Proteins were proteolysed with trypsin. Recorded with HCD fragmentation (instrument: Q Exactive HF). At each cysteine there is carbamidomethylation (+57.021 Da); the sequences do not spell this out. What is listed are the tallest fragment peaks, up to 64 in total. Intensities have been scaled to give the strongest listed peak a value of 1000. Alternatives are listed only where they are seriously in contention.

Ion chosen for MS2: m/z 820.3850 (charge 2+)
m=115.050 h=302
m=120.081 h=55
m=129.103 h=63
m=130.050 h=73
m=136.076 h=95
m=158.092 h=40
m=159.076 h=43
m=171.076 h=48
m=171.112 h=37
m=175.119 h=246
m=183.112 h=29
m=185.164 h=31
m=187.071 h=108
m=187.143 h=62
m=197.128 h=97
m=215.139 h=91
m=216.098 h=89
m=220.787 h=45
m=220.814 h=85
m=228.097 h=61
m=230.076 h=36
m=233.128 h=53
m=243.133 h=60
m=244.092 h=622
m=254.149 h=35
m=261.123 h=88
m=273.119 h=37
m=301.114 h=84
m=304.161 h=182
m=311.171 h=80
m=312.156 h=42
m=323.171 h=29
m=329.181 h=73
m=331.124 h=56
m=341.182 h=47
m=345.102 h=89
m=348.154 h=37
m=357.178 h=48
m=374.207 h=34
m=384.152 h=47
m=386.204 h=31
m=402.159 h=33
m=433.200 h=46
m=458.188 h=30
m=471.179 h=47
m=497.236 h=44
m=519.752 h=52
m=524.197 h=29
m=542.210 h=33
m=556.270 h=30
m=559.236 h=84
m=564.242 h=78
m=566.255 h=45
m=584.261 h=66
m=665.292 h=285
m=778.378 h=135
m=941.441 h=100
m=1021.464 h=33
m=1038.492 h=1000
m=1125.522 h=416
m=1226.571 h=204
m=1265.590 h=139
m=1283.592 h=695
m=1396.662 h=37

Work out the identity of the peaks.
115.050 -> b2+, 136.076 -> imm Y, 158.092 -> y1-NH3+, 159.076 -> int GT, 171.112 -> int IG, 175.119 -> y1+, 187.071 -> int GE, 187.143 -> int IT-CO, 197.128 -> int IT-H2O, 215.139 -> int IT, 216.098 -> a3+, 233.128 -> int PY-CO, 243.133 -> int EI, 244.092 -> b3+, 261.123 -> int PY, 304.161 -> y2+, 329.181 -> a4+, 348.154 -> int SPY, 357.178 -> b4+, 374.207 -> int PYI, 433.200 -> y3+, 497.236 -> b6-H2O+, 519.752 -> y8++, 564.242 -> y4+, 584.261 -> b7-H2O+, 665.292 -> y5+, 778.378 -> y6+, 941.441 -> y7+, 1021.464 -> y8-NH3+, 1038.492 -> y8+, 1125.522 -> y9+, 1226.571 -> y10+, 1265.590 -> y11-H2O+, 1283.592 -> y11+

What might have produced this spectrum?
GGEIGTSPYITMEER
Estimated confidence: 99%
Also possible: n/a

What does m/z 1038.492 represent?
m/z 1038.492 represents y8+, namely the last 8 residues (PYITMEER), charge 1+.

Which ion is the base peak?
m/z: 1038.492 | Ion: y8+ | Description: the last 8 residues (PYITMEER), charge 1+

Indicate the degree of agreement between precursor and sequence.
Calculation gives m/z 820.3852, hence an error of -0.3 ppm.